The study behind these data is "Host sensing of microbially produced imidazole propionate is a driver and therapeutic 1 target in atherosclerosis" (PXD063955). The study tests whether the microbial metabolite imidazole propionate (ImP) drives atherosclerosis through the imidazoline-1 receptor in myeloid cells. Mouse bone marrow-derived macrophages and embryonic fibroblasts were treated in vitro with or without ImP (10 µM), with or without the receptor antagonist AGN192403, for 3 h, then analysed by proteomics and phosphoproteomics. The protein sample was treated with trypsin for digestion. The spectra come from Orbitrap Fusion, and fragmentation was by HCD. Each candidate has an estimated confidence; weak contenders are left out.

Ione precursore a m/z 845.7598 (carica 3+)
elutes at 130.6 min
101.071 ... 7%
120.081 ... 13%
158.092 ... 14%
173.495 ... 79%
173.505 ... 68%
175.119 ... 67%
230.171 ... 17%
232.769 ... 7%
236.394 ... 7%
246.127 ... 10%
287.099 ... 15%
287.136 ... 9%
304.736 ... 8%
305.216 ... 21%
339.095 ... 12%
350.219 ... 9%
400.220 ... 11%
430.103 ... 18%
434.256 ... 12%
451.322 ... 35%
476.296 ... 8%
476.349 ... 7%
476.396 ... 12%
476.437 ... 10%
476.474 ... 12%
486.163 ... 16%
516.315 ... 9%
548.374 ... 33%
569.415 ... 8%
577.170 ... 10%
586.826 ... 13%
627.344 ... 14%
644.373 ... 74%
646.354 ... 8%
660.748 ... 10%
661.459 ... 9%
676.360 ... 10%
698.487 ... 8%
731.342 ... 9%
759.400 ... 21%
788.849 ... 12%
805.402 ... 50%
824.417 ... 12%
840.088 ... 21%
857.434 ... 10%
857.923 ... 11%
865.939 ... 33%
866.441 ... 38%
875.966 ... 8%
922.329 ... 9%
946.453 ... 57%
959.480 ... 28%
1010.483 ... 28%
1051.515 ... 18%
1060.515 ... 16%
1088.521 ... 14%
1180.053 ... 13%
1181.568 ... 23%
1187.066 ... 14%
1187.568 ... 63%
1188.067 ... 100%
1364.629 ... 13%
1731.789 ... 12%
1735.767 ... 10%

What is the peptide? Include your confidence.
[+304.2071]-ENQEPLRFEEAEDQVLER (99%)

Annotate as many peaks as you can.
- 101.071: imm Q
- 120.081: imm F
- 158.092: y1-NH3
- 175.119: y1
- 287.136: y2-NH3
- 305.216: tag ion
- 400.220: y3-NH3
- 434.256: b1
- 516.315: y4
- 627.344: y5-NH3
- 644.373: y5
- 676.360: b3
- 759.400: y6
- 805.402: b4
- 824.417: b11^2
- 840.088: precursor-NH3^3
- 857.434: y14-NH3^2
- 865.939: y14^2
- 866.441: y14^2 iso1
- 946.453: b13^2
- 959.480: y8
- 1010.483: b14^2
- 1051.515: y17^2
- 1088.521: y9
- 1364.629: y11

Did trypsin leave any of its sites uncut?
1, C-terminal to R7.

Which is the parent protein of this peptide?
Nestin (Nes, Q6P5H2), residues 702 to 719.

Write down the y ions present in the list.
y1, y4, y5, y6, y8, y9, y11, y14 and y17.

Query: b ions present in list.
b1, b3, b4, b11, b13 and b14.